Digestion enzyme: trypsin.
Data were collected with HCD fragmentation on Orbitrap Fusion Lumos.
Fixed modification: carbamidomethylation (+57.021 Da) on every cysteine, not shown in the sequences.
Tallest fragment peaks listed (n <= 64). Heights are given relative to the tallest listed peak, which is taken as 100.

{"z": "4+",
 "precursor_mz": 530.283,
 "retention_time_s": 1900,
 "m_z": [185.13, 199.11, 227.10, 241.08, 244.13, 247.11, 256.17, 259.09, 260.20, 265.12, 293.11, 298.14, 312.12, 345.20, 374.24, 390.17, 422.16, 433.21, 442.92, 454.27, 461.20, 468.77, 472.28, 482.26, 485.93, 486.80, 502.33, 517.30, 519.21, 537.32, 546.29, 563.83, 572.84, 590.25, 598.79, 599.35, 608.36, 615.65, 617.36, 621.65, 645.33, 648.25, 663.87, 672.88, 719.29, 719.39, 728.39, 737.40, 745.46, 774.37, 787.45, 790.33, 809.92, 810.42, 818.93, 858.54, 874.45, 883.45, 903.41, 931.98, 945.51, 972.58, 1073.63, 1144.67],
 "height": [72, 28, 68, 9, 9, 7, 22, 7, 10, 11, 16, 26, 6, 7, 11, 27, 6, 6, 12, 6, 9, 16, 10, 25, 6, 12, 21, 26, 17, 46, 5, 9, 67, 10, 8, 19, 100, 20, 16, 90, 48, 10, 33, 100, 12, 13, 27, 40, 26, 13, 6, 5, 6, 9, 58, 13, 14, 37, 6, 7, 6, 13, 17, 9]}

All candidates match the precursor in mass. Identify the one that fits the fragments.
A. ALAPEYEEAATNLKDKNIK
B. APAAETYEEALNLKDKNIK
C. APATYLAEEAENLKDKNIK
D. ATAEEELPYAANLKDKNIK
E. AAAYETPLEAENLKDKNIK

Result: A, ALAPEYEEAATNLKDKNIK. Matched ions (b and y): 26 for A, 9 for B, 8 for C, 9 for D and 9 for E.

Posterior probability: 99%
Ions assigned:
  672.88 y12++
  608.36 y11++
  621.65 y16+++
  185.13 b2
  227.10 int PE
  572.84 y10++
  818.93 y14++
  645.33 b6
  537.32 y9++
  737.40 y13++
  883.45 y15++
  663.87 y12-H2O++
  199.11 int PE-CO
  390.17 int PEY
  728.39 y13-H2O++
  298.14 int APE
  745.46 y6
  482.26 b5
  256.17 b3
  502.33 y4
  599.35 y5-H2O
  519.21 int PEYE
  1073.63 y9
  293.11 int EY
  617.36 y5
  874.45 y15-H2O++
  972.58 y8
  774.37 b7
  858.54 y7
  719.29 int PEYEEA
  486.80 y8++
  265.12 int EY-CO
  374.24 y3
  648.25 int PEYEE
  260.20 y2
  244.13 int KD
  1144.67 y10
  241.08 int EE-H2O
  563.83 y10-H2O++
  461.20 int APEY
  810.42 y14-NH3++
  931.98 y16++
  259.09 int EE
  422.16 int EYE
  809.92 y14-H2O++
  454.27 a5
  903.41 b8
  546.29 y14+++